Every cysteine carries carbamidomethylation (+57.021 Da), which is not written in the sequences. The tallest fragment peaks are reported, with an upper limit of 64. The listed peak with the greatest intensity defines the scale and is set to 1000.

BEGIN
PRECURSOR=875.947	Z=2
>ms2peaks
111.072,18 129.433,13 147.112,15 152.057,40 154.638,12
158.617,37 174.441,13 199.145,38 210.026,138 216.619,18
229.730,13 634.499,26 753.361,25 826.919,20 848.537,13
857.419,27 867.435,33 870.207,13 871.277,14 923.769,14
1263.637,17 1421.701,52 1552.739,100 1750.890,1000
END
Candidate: VVMTGPSKDNTPMFVK (prob. 90%)
Intensity explained: 75%
Bonds covered: 5 of 15
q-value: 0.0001
Species: Escherichia coli
Assigned peaks: 147.112 (y1), 199.145 (b2), 753.361 (b14++), 867.435 (parent-NH3++), 1263.637 (y11), 1421.701 (y13), 1552.739 (y14), 1750.890 (parent)

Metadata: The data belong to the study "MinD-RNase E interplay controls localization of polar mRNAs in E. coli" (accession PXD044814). Sample source (organism): Escherichia coli. Experimental condition: strain: chi1488 (minicell-producing); material: minicells (cell poles); extract: anti-GFP pull-down of MS2-GFP-bound RNA, on-bead tryptic digest. Proteins were subjected to digestion with trypsin. The experiment used Q Exactive Plus as its mass spectrometer. Fragment peaks have been charge-reduced to 1+ wherever their charge could be determined.